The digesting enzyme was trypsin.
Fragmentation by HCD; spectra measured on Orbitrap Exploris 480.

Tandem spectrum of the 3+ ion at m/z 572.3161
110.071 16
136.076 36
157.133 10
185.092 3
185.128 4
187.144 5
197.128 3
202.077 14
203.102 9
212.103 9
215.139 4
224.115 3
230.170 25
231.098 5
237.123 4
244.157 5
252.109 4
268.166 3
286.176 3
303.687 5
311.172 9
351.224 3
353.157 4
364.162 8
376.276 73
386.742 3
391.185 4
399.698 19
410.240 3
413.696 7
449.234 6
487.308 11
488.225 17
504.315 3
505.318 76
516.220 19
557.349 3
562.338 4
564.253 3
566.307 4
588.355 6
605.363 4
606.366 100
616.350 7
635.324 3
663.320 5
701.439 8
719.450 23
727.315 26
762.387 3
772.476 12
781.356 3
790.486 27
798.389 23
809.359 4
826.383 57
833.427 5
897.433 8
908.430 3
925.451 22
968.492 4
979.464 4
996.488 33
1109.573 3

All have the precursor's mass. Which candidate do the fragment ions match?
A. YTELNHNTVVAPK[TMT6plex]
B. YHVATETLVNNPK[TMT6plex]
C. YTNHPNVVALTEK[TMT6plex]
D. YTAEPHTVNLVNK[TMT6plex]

Answer: C
Count the b and y ions that match: 1 for A, 1 for B, 14 for C and 1 for D.

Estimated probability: 99%
Peaks accounted for:
y3: 606.37
y2: 505.32
y1: 376.28
b7: 826.38
immonium Y: 136.08
b9: 996.49
y5: 790.49
b6: 727.32
whole tag: 230.17
y4: 719.45
a7: 798.39
b8: 925.45
b4: 516.22
a4: 488.23
immonium H: 110.07
y5-H2O: 772.48
y2-H2O: 487.31
int(AL-CO): 157.13
int(PNV): 311.17
int(PN): 212.10
int(TE-CO): 203.10
b6++: 364.16
y4-H2O: 701.44
b7++: 413.70
y3-H2O: 588.36
y2-H2O++: 244.16
int(LT-CO): 187.14
int(TE): 231.10
y3++: 303.69
a9: 968.49
int(AL): 185.13
int(LT): 215.14
precursor-H2O+++: 566.31
b7-NH3: 809.36
a2: 237.12
int(TNH): 353.16
int(NH): 252.11
b9-NH3: 979.46
b10: 1109.57
y4-H2O++: 351.22
int(NH-CO): 224.12
b8-NH3: 908.43
int(PNVV): 410.24
y5-H2O++: 386.74
int(ALT): 286.18
int(LT-H2O): 197.13
int(ALT-H2O): 268.17